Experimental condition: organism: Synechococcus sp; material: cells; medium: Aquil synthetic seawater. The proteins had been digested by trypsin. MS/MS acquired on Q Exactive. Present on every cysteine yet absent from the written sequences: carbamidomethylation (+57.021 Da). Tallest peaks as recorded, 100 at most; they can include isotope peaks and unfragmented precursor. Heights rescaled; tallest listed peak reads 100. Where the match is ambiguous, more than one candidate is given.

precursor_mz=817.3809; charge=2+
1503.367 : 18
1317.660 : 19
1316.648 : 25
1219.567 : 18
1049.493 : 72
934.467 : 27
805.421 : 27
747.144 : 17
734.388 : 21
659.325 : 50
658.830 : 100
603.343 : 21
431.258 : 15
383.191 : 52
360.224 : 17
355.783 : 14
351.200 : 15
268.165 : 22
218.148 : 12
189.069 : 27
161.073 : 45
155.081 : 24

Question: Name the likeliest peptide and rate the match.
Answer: GMEPGIDEAMTAAAAAK
Confidence in the match: 99%

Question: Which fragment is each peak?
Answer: y(14)^2 (658.830), y(11) (1049.493), internal-PGID (383.191), a(2) (161.073), b(2) (189.069), y(10) (934.467), y(9) (805.421), y(14) (1316.648), internal-PG (155.081), internal-PGI (268.165), y(7) (603.343), y(8) (734.388), y(14) M+1 (1317.660), y(4) (360.224), y(5) (431.258), y(2) (218.148)